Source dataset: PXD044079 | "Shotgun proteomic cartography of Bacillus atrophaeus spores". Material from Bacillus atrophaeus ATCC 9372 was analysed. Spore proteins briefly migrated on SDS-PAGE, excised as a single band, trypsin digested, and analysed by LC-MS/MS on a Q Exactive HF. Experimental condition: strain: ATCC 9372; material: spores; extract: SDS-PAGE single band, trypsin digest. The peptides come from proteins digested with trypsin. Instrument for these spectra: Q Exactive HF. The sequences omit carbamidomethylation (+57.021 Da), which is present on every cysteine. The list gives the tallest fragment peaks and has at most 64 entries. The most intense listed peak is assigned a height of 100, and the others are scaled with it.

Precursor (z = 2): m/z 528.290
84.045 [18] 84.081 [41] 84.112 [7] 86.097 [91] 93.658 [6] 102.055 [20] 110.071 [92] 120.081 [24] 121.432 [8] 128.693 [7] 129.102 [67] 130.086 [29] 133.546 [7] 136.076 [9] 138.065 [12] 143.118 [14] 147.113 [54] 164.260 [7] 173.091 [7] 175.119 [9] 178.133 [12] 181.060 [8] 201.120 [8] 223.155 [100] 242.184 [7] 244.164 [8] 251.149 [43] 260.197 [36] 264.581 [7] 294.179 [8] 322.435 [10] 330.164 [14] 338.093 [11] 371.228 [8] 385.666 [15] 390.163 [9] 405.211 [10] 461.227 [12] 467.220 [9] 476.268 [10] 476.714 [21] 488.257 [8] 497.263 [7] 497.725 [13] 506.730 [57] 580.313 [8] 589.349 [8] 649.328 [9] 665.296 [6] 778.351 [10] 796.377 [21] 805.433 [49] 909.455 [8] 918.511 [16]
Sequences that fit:
* HITDISELK | 0.99
Mods: none
Elemental formula: C46H78N12O16
Intensity explained: 69%
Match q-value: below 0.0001
Source protein: Pantothenate synthetase (panC, A0ABM5LXR5)
Location: 3-11
Order not shown by the fragments: T3-D4, S6-E7
Labelled peaks: y(1) = 147.113; y(2) = 260.197; y(4) = 476.268; y(5) = 589.349; y(7) = 805.433; y(8) = 918.511; b(2) = 251.149; b(4) = 467.220; b(5) = 580.313; b(7) = 796.377; b(8) = 909.455; y(1)-H2O = 129.102; y(1)-NH3 = 130.086; y(2)-H2O = 242.184; y(3)-H2O = 371.228; b(6)-H2O = 649.328; a(2) = 223.155; int(IS) = 201.120; int(ITD) = 330.164; E-H2O immonium = 84.045; K-NH3 immonium = 84.081; L/I immonium = 86.097; E immonium = 102.055; H immonium = 110.071